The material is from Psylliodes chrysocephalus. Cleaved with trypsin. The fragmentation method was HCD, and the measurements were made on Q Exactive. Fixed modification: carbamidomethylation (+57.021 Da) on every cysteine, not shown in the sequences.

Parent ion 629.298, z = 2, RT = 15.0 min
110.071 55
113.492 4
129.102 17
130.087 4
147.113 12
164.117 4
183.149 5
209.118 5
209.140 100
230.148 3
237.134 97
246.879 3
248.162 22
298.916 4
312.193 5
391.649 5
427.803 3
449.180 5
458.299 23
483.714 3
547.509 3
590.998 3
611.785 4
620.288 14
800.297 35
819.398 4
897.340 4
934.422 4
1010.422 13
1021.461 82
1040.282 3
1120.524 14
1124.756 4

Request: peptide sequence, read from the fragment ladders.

Precursor m/z = 629.298, charge = 2+, neutral mass = 1256.581 Da.

From the C-terminus, the y series, with water plus one proton (19.018) as its origin:
y1 147.113: +128.095 = K
y2 248.162: +101.049 = T
y4 458.299: +210.137 = a gap (could be L/I + P, in either order)
y ion 819.398: +361.099 = residues not identified by this step
y ion 934.422: +115.024 = D
y ion 1021.461: +87.039 = S
y ion 1120.524: +99.063 = V
End of the y ladder to MH+: 137.06 = H

We read the b series from the N-terminus, starting from a proton (1.007):
b2 237.134: +236.127 = a gap (could be H + V, in either order)
b ion 800.297: +563.163 = residues not identified by this step
b ion 897.340: +97.043 = P
b ion 1010.422: +113.082 = L/I
What remains between the final b ion and the whole peptide (MH+, less water)? 229.16 = a gap (could be K + T, in either order)

Reading, N- to C-terminus: HVSD<gap 361.099>PLTK (unresolved stretches are given as masses). Any L could be I.

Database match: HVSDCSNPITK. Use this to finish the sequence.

361.099: C[Carbamidomethyl]SN, 361.106 by calculation
The whole peptide comes to 1256.582 Da, against 1256.581 measured.

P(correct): 0.99
Fragment ions:
  110.071 immonium H
  129.102 y1-H2O
  130.087 y1-NH3
  147.113 y1
  209.140 a2
  230.148 y2-H2O
  237.134 b2
  248.162 y2
  312.193 PIT internal
  391.649 b7-H2O++
  449.180 b8++
  458.299 y4
  620.288 precursor-H2O++
  800.297 b7
  819.398 y7
  897.340 b8
  934.422 y8
  1010.422 b9
  1021.461 y9
  1120.524 y10